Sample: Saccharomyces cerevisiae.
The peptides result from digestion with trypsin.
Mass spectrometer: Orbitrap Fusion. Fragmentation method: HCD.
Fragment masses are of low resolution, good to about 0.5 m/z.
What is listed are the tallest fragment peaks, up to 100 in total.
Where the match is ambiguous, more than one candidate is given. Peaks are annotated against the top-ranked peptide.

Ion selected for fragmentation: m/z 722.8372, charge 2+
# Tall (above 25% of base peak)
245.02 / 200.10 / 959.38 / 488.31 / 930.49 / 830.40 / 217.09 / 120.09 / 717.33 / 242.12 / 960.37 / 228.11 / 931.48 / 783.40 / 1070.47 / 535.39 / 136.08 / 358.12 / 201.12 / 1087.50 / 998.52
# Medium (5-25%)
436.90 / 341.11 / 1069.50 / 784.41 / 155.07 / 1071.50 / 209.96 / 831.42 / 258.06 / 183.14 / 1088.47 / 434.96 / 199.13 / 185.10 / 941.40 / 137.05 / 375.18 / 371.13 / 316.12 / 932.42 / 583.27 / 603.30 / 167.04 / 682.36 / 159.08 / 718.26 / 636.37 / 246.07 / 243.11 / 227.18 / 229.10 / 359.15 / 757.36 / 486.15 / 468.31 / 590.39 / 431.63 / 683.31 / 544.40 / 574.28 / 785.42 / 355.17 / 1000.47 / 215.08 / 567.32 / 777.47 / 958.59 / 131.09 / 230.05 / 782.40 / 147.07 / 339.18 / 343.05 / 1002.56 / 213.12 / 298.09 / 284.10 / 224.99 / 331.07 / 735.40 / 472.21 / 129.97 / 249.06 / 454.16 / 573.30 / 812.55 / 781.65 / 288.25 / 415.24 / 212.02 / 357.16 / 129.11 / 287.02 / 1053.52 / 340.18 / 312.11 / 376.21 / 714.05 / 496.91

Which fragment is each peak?
y1+ +K(+8.01): 155.07
y2+ +E: 284.10
y3+ +G: 341.11
y4+ +F: 488.31
y5+ +D: 603.30
y6+ +N: 717.33
y7+ +L: 830.40
y8+ +E: 959.38
y9+ +Q: 1087.50
y9++: 544.40
b2+ +DE: 245.02
b3+ +L: 358.12
b4+ +Q: 486.15
y8-H2O+: 941.40
y9-H2O+: 1069.50
y9-NH3+: 1070.47
a2+: 217.09
p-H2O++: 714.05
immonium F: 120.09
y6+ isotope: 718.26
y7+ isotope: 831.42
y8+ isotope: 960.37
y9-NH3+ isotope: 1071.50
y9+ isotope: 1088.47

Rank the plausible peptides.
- DELQELNDFGEK(+8.01): 0.99

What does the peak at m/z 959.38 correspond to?
What appears at m/z 959.38 is y8+, namely the last 8 residues (ELNDFGEK), charge 1+.

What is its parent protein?
D-arabinose dehydrogenase [NAD(P)+] heavy chain (ARA1, P38115), residues 304 to 315.

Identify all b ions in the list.
b2, b3 and b4.